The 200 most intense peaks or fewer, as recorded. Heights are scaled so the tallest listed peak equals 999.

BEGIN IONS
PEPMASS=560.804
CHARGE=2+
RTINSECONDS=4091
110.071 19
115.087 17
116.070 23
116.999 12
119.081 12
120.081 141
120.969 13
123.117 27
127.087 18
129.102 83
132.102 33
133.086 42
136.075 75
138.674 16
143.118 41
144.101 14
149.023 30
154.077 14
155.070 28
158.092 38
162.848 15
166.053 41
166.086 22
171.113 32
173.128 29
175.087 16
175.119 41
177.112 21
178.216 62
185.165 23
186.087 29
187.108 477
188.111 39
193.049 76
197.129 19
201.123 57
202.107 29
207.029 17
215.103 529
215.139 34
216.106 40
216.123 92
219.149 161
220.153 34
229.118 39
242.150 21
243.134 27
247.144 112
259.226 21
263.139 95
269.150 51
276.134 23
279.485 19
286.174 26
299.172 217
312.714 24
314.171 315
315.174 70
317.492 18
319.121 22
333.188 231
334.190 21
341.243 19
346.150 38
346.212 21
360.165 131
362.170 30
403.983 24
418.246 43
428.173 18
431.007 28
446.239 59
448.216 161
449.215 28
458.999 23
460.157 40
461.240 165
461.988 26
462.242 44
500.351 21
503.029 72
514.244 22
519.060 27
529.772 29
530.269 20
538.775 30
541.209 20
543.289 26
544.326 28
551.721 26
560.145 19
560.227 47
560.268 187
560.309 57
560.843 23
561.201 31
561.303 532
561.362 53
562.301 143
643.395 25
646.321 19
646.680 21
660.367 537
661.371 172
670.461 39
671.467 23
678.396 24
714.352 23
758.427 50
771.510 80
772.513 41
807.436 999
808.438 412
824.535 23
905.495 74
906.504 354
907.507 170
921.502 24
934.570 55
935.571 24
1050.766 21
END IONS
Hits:
  DVVFVIDTGR	firm
Molecular formula: C50H81N13O16
Calculated monoisotopic mass: 1119.5924 Da
Intensity explained: 57%
Order not fixed by the main ion series: D1-V2, V5-I6, T8-G9
Fragment matches: 120.08 immonium F, 158.09 y1-NH3, 175.12 y1, 187.11 a2, 188.11 a2 13C, 201.12 int(ID-CO), 215.10 b2, 216.11 b2 13C, 219.15 int(VF-CO), 220.15 int(VF-CO) 13C, 229.12 int(ID), 247.14 int(VF), 286.17 a3, 314.17 b3, 315.17 b3 13C, 333.19 y3, 334.19 y3 13C, 346.21 int(VVF), 448.22 y4, 449.22 y4 13C, 461.24 b4, 462.24 b4 13C, 543.29 y5-H2O, 660.37 y6, 661.37 y6 13C, 807.44 y7, 808.44 y7 13C, 906.50 y8, 907.51 y8 13C

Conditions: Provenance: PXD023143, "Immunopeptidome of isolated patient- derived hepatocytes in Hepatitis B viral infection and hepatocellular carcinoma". The sample comes from Homo sapiens. The sample: extract: HLA-I bound peptides (immunoprecipitation). No digest: the peptides were measured without adding a protease. Acquisition details: instrument Orbitrap Fusion Lumos, fragmentation HCD.